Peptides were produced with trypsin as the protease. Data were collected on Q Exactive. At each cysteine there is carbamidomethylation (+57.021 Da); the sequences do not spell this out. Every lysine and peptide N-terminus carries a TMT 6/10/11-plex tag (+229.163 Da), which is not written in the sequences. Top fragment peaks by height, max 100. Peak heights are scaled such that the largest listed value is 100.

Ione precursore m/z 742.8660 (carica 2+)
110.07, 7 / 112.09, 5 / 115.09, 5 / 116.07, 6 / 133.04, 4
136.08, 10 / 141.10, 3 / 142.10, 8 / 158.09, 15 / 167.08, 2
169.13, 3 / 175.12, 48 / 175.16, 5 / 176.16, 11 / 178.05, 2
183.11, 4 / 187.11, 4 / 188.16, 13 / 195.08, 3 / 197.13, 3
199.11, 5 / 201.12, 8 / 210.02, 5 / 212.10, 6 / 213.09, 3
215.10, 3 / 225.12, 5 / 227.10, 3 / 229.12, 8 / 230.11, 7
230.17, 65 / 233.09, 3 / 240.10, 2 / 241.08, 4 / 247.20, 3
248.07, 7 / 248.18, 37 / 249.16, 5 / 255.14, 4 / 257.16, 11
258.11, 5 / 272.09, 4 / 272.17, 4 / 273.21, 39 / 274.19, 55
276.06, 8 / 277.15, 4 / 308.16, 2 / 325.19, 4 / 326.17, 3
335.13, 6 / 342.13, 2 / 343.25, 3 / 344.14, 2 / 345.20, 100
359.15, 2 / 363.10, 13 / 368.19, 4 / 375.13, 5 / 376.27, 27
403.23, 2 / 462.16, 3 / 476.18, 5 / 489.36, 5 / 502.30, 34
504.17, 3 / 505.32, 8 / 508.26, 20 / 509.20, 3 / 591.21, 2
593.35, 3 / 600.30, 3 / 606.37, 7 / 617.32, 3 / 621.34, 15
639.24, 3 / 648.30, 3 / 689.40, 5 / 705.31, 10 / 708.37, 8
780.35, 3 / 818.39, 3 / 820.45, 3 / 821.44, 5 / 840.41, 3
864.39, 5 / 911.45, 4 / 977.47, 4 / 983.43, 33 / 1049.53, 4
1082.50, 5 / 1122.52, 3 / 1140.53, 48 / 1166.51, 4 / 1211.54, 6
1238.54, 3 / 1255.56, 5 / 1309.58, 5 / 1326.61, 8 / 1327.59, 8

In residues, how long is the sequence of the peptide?
The peptide has 10 residues.

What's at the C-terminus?
Arginine (R)

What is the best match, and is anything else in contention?
#1 N[Deamidated]YLSCDVEVR (confidence 99%)

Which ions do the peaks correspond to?
112.09 imm R-17
133.04 imm C(cam)
136.08 imm Y
158.09 y1-17
175.12 y1
183.11 internal-LS-18
187.11 internal-DV-28
201.12 internal-LS
215.10 internal-DV
229.12 internal-VE
230.17 cleaved tag
248.07 internal-SC
249.16 internal-YL-28
257.16 y2-17
274.19 y2
276.06 internal-CD
277.15 internal-YL
344.14 internal-DVE
345.20 b1
363.10 internal-SCD
375.13 internal-CDV
403.23 y3
462.16 internal-SCDV
476.18 internal-LSCD
502.30 y4
504.17 internal-CDVE
508.26 b2
593.35 a3
600.30 y5-17
617.32 y5
621.34 b3
708.37 b4
864.39 y7
977.47 y8
983.43 b6
1082.50 b7
1122.52 y9-18
1140.53 y9
1211.54 b8

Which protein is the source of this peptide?
Glycerol-3-phosphate dehydrogenase, mitochondrial (GPD2, P43304), residues 381 to 390.

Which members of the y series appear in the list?
y1, y2, y3, y4, y5, y7, y8 and y9.